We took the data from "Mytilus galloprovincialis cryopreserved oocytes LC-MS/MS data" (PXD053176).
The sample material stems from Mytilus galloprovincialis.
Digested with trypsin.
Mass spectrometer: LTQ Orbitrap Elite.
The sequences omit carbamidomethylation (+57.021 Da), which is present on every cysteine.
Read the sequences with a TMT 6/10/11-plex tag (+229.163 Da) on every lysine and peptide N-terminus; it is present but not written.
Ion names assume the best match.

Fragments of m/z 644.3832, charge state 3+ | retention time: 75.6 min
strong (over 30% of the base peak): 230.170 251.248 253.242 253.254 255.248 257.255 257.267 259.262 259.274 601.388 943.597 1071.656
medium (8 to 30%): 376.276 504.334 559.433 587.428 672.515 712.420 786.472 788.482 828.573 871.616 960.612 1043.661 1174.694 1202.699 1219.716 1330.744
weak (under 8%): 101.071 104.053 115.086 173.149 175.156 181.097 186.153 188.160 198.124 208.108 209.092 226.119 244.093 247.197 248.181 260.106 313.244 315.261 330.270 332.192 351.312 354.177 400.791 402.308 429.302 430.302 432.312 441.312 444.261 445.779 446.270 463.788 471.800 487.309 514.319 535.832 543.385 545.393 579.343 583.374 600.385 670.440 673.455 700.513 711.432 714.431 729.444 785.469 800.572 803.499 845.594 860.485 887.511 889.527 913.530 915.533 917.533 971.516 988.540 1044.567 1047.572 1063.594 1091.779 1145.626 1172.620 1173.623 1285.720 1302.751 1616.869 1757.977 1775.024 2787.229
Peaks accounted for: 376.276 = y(1) +K, 504.334 = y(2) +Q, 601.388 = y(3) +P, 729.444 = y(4) +Q, 860.485 = y(5) +M, 988.540 = y(6) +Q, 587.428 = b(1) +K, 700.513 = b(2) +I, 828.573 = b(3) +Q, 943.597 = b(4) +D, 1071.656 = b(5) +Q, 1202.699 = b(6) +M, 1330.744 = b(7) +Q, 487.309 = y(2)-NH3, 583.374 = y(3)-H2O, 711.432 = y(4)-H2O, 712.420 = y(4)-NH3, 971.516 = y(6)-NH3, 463.788 = b(4)-NH3(2+), 559.433 = a(1), 672.515 = a(2), 800.572 = a(3), 1043.661 = a(5), 1174.694 = a(6), 1302.751 = a(7), 354.177 = internal-QPQ, 101.071 = Imm-Q, 104.053 = Imm-M, 230.170 = cleaved tag
Putative IDs:
1) KIQDQMQPQK (confident, 99%)
Chemical formula: C76[13C]12H150N19[15N]3O23S; Intensity explained: 46%; Cleavages seen: 9 of 9; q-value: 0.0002; Precursor neutral mass: 1930.128 Da; Residues whose order the peaks leave open: none